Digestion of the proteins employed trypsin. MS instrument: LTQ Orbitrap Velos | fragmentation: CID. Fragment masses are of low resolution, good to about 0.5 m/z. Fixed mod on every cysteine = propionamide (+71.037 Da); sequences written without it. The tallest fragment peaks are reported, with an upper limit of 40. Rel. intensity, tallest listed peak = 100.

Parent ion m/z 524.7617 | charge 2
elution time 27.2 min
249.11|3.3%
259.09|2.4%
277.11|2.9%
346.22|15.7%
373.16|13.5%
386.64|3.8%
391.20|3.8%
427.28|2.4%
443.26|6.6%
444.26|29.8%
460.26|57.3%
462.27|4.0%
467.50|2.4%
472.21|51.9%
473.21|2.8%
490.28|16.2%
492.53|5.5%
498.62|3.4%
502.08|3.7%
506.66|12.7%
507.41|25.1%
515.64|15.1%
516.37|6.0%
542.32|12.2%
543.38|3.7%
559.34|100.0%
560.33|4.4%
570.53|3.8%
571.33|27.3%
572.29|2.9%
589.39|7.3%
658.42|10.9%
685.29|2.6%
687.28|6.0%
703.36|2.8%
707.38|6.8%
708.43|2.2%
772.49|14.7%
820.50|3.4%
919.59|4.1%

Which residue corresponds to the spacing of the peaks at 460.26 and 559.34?
They sit 99.08 apart, and that matches valine (V) (residue mass 99.07).

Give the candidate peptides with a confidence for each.
1. EFNVVNGNR - high

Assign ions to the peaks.
249.11 a_2
259.09 b_2-H2O
277.11 b_2
346.22 y_3
373.16 b_3-H2O
391.20 b_3
443.26 y_4-NH3
460.26 y_4
462.27 a_4
472.21 b_4-H2O
490.28 b_4
515.64 precursor-H2O 2+
542.32 y_5-NH3
543.38 y_5-NH3 isotope
559.34 y_5
560.33 y_5 isotope
571.33 b_5-H2O
589.39 b_5
658.42 y_6
685.29 b_6-H2O
703.36 b_6
772.49 y_7
919.59 y_8

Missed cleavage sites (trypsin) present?
There are none.

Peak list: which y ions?
y3, y4, y5, y6, y7 and y8.

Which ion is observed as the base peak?
m/z 559.34 is due to y_5, that is, the last 5 residues (VNGNR), charge 1+.